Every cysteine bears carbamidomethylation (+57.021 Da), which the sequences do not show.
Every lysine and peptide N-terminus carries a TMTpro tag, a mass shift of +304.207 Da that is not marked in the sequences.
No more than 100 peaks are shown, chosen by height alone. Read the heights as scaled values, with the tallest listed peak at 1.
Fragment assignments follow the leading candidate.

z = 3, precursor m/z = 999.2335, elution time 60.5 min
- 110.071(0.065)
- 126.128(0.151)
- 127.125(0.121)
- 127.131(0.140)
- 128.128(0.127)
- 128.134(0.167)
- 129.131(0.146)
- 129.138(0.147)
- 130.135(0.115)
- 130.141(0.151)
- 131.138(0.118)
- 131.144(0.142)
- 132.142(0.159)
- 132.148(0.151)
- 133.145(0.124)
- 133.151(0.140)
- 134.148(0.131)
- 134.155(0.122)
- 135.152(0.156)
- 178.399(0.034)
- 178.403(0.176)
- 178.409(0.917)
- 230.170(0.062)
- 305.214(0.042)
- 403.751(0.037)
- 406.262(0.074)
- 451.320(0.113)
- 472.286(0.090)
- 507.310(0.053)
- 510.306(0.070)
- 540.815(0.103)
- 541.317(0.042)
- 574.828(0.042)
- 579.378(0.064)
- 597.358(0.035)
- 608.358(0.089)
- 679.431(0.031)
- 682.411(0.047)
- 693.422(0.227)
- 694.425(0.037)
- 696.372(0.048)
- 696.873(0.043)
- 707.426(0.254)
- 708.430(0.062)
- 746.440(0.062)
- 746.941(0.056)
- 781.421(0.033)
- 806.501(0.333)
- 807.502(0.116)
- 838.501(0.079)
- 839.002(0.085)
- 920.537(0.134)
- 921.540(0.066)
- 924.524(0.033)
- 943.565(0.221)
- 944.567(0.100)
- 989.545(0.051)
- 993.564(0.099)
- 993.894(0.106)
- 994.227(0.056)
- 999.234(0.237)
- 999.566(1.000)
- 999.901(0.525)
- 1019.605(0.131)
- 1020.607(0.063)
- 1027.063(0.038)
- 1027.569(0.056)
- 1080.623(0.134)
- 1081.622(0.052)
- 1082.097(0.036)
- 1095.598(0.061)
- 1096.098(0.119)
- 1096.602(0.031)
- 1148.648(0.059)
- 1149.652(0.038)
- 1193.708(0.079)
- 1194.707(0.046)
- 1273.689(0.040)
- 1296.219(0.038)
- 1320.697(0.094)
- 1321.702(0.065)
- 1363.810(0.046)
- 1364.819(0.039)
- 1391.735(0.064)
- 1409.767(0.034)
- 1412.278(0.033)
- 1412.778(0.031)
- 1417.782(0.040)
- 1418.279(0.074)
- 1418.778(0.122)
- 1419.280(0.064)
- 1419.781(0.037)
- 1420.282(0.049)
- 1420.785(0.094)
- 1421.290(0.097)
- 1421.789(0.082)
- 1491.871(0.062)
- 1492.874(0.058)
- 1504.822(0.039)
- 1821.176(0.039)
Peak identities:
451.320 → y(1)
579.378 → y(2)
693.422 → y(3)
943.565 → y(5)
472.286 → y(5)^2
1080.623 → y(6)
540.815 → y(6)^2
1193.708 → y(7)
597.358 → y(7)^2
1363.810 → y(9)
682.411 → y(9)^2
1491.871 → y(11)
746.440 → y(11)^2
838.501 → y(13)^2
924.524 → y(15)^2
406.262 → b(1)
507.310 → b(2)
608.358 → b(3)
707.426 → b(4)
806.501 → b(5)
920.537 → b(6)
1019.605 → b(7)
1148.648 → b(8)
1320.697 → b(10)
1391.735 → b(11)
1504.822 → b(12)
1027.063 → b(18)^2
1095.598 → b(19)^2
679.431 → a(4)
993.564 → precursor-17^3
999.234 → precursor^3
110.071 → imm(H)
305.214 → intact tag
126.128 → reporter ion
127.125 → reporter ion
127.131 → reporter ion
128.128 → reporter ion
128.134 → reporter ion
129.131 → reporter ion
129.138 → reporter ion
130.135 → reporter ion
130.141 → reporter ion
131.138 → reporter ion
131.144 → reporter ion
132.142 → reporter ion
132.148 → reporter ion
133.145 → reporter ion
133.151 → reporter ion
134.148 → reporter ion
134.155 → reporter ion
135.152 → reporter ion
541.317 → y(6)^2 isotope
694.425 → y(3) isotope
708.430 → b(4) isotope
746.941 → y(11)^2 isotope
807.502 → b(5) isotope
839.002 → y(13)^2 isotope
921.540 → b(6) isotope
944.567 → y(5) isotope
993.894 → precursor-17^3 isotope
994.227 → precursor-17^3 2nd isotope
1020.607 → b(7) isotope
1027.569 → b(18)^2 isotope
1081.622 → y(6) isotope
1096.098 → b(19)^2 isotope
1096.602 → b(19)^2 2nd isotope
1149.652 → b(8) isotope
1194.707 → y(7) isotope
1321.702 → b(10) isotope
1364.819 → y(9) isotope
1492.874 → y(11) isotope
Interpretation: TTTVVNVEGDALGAGILHHLNQK
Assignment confidence: almost certain
Could also be: nothing close
Formula: C119[13C]14H221N33[15N]4O40
Precursor mass error: +1.3 ppm
Share of listed intensity explained: 64%
From protein: Neutral amino acid transporter A (SLC1A4, P43007)
Taxon: Homo sapiens
Neutral mass: 2994.679 Da
Residues whose order the peaks leave open: G9-D10, G13-A14, G15-I16

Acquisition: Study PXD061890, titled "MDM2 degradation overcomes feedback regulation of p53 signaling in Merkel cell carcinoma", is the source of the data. The sample was sourced from Homo sapiens. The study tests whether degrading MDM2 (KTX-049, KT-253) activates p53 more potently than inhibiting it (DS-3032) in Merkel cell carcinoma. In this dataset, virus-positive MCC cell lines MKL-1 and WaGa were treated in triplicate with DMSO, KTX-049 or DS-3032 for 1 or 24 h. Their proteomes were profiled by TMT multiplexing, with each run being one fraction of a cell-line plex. The protease here was trypsin. Acquisition details: instrument Orbitrap Fusion Lumos, fragmentation HCD.